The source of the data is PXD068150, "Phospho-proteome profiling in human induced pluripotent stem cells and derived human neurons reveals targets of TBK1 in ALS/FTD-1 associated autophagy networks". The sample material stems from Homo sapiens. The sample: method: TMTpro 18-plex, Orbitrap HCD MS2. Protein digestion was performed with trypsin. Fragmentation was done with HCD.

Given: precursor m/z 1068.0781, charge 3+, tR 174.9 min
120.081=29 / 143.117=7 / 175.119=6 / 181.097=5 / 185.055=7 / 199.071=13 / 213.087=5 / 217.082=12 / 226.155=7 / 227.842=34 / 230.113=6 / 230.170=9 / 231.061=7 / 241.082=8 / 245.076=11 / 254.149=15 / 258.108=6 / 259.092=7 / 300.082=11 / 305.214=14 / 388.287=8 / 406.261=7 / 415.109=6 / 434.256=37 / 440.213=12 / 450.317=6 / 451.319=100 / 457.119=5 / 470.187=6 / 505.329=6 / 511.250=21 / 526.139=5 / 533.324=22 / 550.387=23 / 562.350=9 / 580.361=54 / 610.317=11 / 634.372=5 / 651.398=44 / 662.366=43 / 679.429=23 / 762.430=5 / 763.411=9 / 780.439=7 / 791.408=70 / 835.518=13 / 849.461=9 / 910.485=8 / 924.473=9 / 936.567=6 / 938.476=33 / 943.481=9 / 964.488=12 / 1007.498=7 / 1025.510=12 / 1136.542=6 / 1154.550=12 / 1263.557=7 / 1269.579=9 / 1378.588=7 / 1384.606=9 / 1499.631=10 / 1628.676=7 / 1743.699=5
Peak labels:
ion	m/z
y1	451.319
y2	580.361
y3	651.398
y4	780.439
b1	434.256
b2	533.324
b3	662.366
b4	791.408
b5	938.476
b6	1025.510
b7	1154.550
b8	1269.579
b9	1384.606
b10	1499.631
b11	1628.676
b12	1743.699
y2-H2O	562.350
y4-H2O	762.430
y4-NH3	763.411
y5-H3PO4	849.461
y6-H3PO4	964.488
b6-H2O	1007.498
b7-H2O	1136.542
a1	406.261
a2	505.329
a3	634.372
a5	910.485
int. SE-H2O	199.071
int. SE	217.082
int. DD	231.061
int. EE-H2O	241.082
int. ED	245.076
int. EE	259.092
Imm-F	120.081
intact tag	305.214
First choice: [+304.2071]-EVEEFSEDDDEDDS[+79.9663]DDS[+79.9663]EAEK[+304.2071]
Confidence: 99%
Not ruled out: none in contention
Modified residues: a TMTpro tag on the N-terminus, phosphorylation on S14, phosphorylation on S17 and a TMTpro tag on K21
Monoisotopic mass: 3201.2093 Da
Precursor mass error: +1.0 ppm
Share of listed intensity explained: 69%
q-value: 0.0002
From protein: WW domain-binding protein 11 (WBP11, Q9Y2W2)
Residues: 348-368
Organism: Homo sapiens
Observed mass: 3201.212 Da